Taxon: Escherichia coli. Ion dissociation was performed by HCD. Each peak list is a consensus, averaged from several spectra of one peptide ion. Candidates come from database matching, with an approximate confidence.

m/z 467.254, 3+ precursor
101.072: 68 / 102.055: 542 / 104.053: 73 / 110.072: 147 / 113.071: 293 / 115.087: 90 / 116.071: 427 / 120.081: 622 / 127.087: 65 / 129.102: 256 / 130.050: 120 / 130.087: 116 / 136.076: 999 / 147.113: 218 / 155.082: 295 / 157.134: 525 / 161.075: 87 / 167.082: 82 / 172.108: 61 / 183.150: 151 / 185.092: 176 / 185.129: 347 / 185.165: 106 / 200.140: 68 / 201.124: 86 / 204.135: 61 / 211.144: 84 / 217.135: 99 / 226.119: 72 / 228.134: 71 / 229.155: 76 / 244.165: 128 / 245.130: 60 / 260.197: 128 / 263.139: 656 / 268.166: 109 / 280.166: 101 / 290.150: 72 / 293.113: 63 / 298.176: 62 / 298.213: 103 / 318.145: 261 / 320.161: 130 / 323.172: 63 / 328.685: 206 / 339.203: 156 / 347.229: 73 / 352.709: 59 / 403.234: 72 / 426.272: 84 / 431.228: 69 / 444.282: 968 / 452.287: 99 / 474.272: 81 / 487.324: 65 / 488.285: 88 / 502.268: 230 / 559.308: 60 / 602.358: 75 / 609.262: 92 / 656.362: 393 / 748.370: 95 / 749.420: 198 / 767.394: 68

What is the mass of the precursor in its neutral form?
The expression (m/z − 1.00728) × 3 evaluates to 1398.740 Da.

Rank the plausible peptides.
IAIPGYEPDPSIK 99%

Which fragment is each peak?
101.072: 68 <unassigned> / 102.055: 542 <immonium E> / 104.053: 73 <unassigned> / 110.072: 147 <unassigned> / 113.071: 293 <unassigned> / 115.087: 90 <unassigned> / 116.071: 427 <unassigned> / 120.081: 622 <unassigned> / 127.087: 65 <unassigned> / 129.102: 256 <y1-H2O> / 130.050: 120 <unassigned> / 130.087: 116 <y1-NH3> / 136.076: 999 <immonium Y> / 147.113: 218 <y1> / 155.082: 295 <unassigned> / 157.134: 525 <a2> / 161.075: 87 <unassigned> / 167.082: 82 <unassigned> / 172.108: 61 <unassigned> / 183.150: 151 <unassigned> / 185.092: 176 <unassigned> / 185.129: 347 <b2> / 185.165: 106 <unassigned> / 200.140: 68 <unassigned> / 201.124: 86 <unassigned> / 204.135: 61 <unassigned> / 211.144: 84 <unassigned> / 217.135: 99 <unassigned> / 226.119: 72 <unassigned> / 228.134: 71 <unassigned> / 229.155: 76 <unassigned> / 244.165: 128 <unassigned> / 245.130: 60 <unassigned> / 260.197: 128 <y2> / 263.139: 656 <unassigned> / 268.166: 109 <int IPG> / 280.166: 101 <int PSI-H2O> / 290.150: 72 <unassigned> / 293.113: 63 <unassigned> / 298.176: 62 <int PSI> / 298.213: 103 <b3> / 318.145: 261 <int PGY> / 320.161: 130 <unassigned> / 323.172: 63 <unassigned> / 328.685: 206 <y6++> / 339.203: 156 <int AIPG> / 347.229: 73 <y3> / 352.709: 59 <unassigned> / 403.234: 72 <unassigned> / 426.272: 84 <y4-H2O> / 431.228: 69 <int IPGY> / 444.282: 968 <y4> / 452.287: 99 <b5> / 474.272: 81 <unassigned> / 487.324: 65 <unassigned> / 488.285: 88 <unassigned> / 502.268: 230 <unassigned> / 559.308: 60 <y5> / 602.358: 75 <unassigned> / 609.262: 92 <unassigned> / 656.362: 393 <y6> / 748.370: 95 <unassigned> / 749.420: 198 <unassigned> / 767.394: 68 <y7-H2O>

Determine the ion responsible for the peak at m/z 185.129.
At m/z 185.129 the ion is b2, which denotes the first 2 residues (IA), charge 1+.